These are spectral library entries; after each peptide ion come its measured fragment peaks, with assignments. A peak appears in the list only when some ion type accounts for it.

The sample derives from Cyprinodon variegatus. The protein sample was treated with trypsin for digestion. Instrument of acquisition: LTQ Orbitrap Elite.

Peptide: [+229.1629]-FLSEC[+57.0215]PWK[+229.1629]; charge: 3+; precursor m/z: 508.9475
102.05 (19) imm(E)
120.08 (5) imm(F)
133.04 (62) imm(C(cam))
159.09 (14) imm(W)
230.17 (69) tag ion
330.21 (9) y3(2+)
349.24 (17) a1
376.28 (95) y1
377.24 (67) b1
462.33 (11) a2
490.32 (70) b2
545.33 (5) y2-17
549.36 (15) a3
559.34 (35) b3-18
562.35 (100) y2
577.35 (78) b3
659.41 (65) y3
678.40 (51) a4
688.38 (8) b4-18
706.40 (44) b4
838.43 (21) a5
866.43 (21) b5
ID confidence: very strong, 99%

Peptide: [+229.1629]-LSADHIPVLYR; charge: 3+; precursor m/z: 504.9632
110.07 (55) imm(H)
158.09 (5) y1-17
169.13 (10) internal PV-28
175.12 (16) y1
197.13 (15) internal PV
230.17 (42) tag ion
310.21 (7) internal IPV
315.26 (5) a1
321.16 (8) y2-17
430.29 (6) b2
434.24 (6) y3-17
451.27 (5) y3
501.32 (5) b3
550.34 (7) y4
616.35 (100) b4
647.39 (50) y5
725.41 (5) a5
753.41 (17) b5
ID confidence: very strong, 99%

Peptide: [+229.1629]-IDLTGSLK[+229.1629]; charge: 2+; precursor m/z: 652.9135
230.17 (100) tag ion
315.26 (24) a1
343.25 (24) b1
376.28 (19) y1
458.28 (41) b2
489.36 (6) y2
571.36 (10) b3
576.39 (4) y3
633.41 (11) y4
672.41 (7) b4
729.44 (7) b5
734.46 (9) y5
788.47 (4) a6
816.47 (11) b6
847.54 (10) y6
962.57 (13) y7
1304.82 (34) prec
ID confidence: very strong, 99%

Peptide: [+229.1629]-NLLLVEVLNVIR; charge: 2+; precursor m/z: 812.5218
175.12 (61) y1
230.17 (50) tag ion
344.21 (100) b1
429.30 (26) a2
457.30 (46) b2
570.38 (82) b3
683.46 (59) b4
911.57 (50) b6
941.57 (26) y8
1054.65 (52) y9
1167.73 (44) y10
ID confidence: very strong, 99%

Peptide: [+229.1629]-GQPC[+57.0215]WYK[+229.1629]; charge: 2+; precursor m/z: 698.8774
133.04 (8) imm(C(cam))
159.09 (9) imm(W)
230.17 (100) tag ion
259.20 (9) a1
287.19 (61) b1
376.28 (32) y1
387.26 (70) a2
415.25 (59) b2
444.17 (10) internal PC[+57.0215]W
539.34 (24) y2
644.34 (17) a4
672.33 (20) b4
725.42 (22) y3
830.42 (14) a5
858.41 (10) b5
885.45 (15) y4
982.50 (36) y5
ID confidence: very strong, 99%

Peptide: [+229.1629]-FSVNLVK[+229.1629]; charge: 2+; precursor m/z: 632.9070
120.08 (9) imm(F)
230.17 (100) tag ion
301.15 (4) internal SVN
349.24 (15) a1
376.28 (20) y1
377.24 (16) b1
464.27 (26) b2
475.34 (14) y2
535.34 (5) a3
563.34 (13) b3
588.43 (9) y3
649.39 (8) a4
677.38 (37) b4
702.47 (9) y4
762.47 (6) a5
790.47 (22) b5
888.57 (5) y6
1264.80 (33) prec
ID confidence: very strong, 99%